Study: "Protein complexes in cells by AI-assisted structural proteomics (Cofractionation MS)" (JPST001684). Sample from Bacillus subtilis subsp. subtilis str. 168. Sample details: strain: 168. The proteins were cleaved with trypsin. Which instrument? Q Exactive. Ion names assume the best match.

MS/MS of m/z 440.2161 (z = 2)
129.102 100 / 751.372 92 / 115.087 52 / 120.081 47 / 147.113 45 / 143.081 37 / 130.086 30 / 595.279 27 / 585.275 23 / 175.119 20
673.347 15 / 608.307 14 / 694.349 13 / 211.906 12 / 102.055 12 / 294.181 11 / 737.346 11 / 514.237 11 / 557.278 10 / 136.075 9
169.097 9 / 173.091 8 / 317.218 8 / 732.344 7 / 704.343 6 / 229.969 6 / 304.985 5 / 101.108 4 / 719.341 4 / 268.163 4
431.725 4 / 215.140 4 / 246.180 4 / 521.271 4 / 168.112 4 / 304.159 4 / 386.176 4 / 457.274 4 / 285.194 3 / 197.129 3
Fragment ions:
* 147.113 = y1 +K
* 246.180 = y2 +V
* 317.218 = y3 +A
* 521.271 = y5 +GM[+15.9949]
* 608.307 = y6 +S
* 737.346 = y7 +E
* 143.081 = b2 +AA
* 129.102 = y1-H2O
* 130.086 = y1-NH3
* 457.274 = y5-CH4SO
* 673.347 = y7-CH4SO
* 719.341 = y7-H2O
* 115.087 = a2
* 101.108 = imm K
* 102.055 = imm E
Leading candidate: AAESGM[+15.9949]AVK [0.99]
PTMs: oxidation on M6; Theoretical neutral mass: 878.4168 Da; Precursor error: +1.0 ppm; Explained intensity: 50%; Bond coverage: 6 of 8; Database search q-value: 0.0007; Source protein: Succinate dehydrogenase flavoprotein subunit (sdhA, P08065); Residues: 22-30; Observed mass: 878.418 Da; Residues the ladder does not order: G5-M6